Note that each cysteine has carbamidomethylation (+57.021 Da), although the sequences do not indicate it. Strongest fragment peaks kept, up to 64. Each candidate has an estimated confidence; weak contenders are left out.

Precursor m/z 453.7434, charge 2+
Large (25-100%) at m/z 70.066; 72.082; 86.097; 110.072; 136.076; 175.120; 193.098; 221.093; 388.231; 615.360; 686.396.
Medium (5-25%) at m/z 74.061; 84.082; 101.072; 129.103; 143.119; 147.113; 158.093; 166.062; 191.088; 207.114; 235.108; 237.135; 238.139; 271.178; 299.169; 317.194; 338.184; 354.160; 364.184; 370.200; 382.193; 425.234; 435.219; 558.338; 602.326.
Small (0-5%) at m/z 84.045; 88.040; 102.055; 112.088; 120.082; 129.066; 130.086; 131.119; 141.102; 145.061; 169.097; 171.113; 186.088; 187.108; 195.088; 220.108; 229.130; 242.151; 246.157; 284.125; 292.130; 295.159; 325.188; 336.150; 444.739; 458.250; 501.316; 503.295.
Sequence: GYAGGIAAAR
How sure: very high, 99%
Other candidates: n/a
Monoisotopic mass: 905.4719 Da | Error: +0.4 ppm | Explained intensity: 64% | Cleavages seen: 9 of 9 | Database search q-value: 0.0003 | Order not fixed by the main ion series: none
Assigned peaks: 175.120 -> y(1)+, 246.157 -> y(2)+, 317.194 -> y(3)+, 388.231 -> y(4)+, 501.316 -> y(5)+, 558.338 -> y(6)+, 615.360 -> y(7)+, 686.396 -> y(8)+, 425.234 -> y(9)++, 221.093 -> b(2)+, 292.130 -> b(3)+, 158.093 -> y(1)-NH3+, 229.130 -> y(2)-NH3+, 193.098 -> a(2)+, 444.739 -> prec-H2O++, 101.072 -> int AG-CO, 129.066 -> int AG, 143.119 -> int GI-CO, 171.113 -> int GI, 186.088 -> int AGG, 207.114 -> int YA-CO, 235.108 -> int YA, 242.151 -> int GIA, 86.097 -> imm L/I, 112.088 -> imm R-NH3, 136.076 -> imm Y

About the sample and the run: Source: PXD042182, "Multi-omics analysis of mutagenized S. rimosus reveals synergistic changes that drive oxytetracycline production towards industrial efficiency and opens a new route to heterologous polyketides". Taxonomy: Streptomyces rimosus subsp. rimosus. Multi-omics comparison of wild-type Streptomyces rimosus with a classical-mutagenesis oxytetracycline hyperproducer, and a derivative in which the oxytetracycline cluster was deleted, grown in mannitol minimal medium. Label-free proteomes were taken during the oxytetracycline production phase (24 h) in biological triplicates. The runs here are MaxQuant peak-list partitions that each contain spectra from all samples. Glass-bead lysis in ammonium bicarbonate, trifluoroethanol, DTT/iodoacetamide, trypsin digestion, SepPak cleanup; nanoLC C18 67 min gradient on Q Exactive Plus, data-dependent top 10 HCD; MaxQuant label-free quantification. Experimental condition: material: cells. The sample was digested using trypsin. These are deconvoluted peaks, so an ion of higher charge, the precursor included, can appear at its 1+ m/z.